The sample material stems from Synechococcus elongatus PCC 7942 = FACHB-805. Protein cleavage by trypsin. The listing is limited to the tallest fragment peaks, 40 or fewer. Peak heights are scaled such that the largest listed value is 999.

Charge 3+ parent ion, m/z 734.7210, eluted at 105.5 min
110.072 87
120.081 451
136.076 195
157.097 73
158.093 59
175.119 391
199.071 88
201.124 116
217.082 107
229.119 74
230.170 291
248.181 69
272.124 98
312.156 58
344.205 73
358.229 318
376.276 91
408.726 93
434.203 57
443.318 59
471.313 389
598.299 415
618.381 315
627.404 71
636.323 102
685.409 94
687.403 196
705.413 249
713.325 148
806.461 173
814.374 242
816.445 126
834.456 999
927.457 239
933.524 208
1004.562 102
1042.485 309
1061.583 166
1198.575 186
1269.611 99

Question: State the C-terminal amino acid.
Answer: R, arginine.

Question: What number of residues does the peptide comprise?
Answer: Peptide length = 17 residues.

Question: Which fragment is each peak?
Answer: 175.119 = y1, 598.299 = y4, 713.325 = y5, 814.374 = y6, 927.457 = y7, 1042.485 = y8, 1198.575 = y10, 1269.611 = y11, 358.229 = b1, 471.313 = b2, 618.381 = b3, 705.413 = b4, 834.456 = b5, 933.524 = b6, 1004.562 = b7, 1061.583 = b8, 158.093 = y1-17, 434.203 = y3-17, 687.403 = b4-18, 816.445 = b5-18, 443.318 = a2, 806.461 = a5, 157.097 = int GV, 199.071 = int SE-18, 201.124 = int EV-28, 217.082 = int SE, 229.119 = int EV, 272.124 = int GVD, 120.081 = Imm-F, 230.170 = intact tag

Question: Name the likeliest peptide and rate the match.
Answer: [TMT6plex]-QIFSEVAGVDLTDFFER, probability 90%

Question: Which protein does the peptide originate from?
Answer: PDZ/DHR/GLGF (Synpcc7942_1394, Q31NE5), residues 430 to 446.